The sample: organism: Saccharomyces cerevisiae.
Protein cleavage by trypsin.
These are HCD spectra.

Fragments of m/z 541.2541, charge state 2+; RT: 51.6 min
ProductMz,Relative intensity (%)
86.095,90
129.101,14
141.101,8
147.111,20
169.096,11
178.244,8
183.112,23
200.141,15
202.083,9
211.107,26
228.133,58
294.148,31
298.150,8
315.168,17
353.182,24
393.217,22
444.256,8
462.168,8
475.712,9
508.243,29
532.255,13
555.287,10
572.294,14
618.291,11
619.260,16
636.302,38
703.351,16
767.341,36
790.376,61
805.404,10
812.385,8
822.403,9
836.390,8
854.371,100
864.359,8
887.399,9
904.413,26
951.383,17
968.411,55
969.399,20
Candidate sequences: {"INSMQDVM[Oxidation]K": "99%"}
Mods: oxidation on M8; Calculated mass: 1080.4944 Da; Share of listed intensity explained: 77%; Bond coverage: 8 of 8; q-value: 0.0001; Measured neutral mass: 1080.494 Da
Interpreted peaks: y7+ at 854.371 | Imm-L/I at 86.095 | y7-CH4SO+ at 790.376 | b2+ at 228.133 | y8+ at 968.411 | y5+ at 636.302 | y6+ at 767.341 | y2+ at 294.148 | y4+ at 508.243 | b2-NH3+ at 211.107 | y8-CH4SO+ at 904.413 | y3+ at 393.217 | y1+ at 147.111 | b3+ at 315.168 | y8-NH3+ at 951.383 | a2+ at 200.141 | y1-H2O+ at 129.101 | precursor-H2O++ at 532.255 | y5-H2O+ at 618.291 | y8-H2O++ at 475.712 | int(NS) at 202.083 | int(SMQD) at 462.168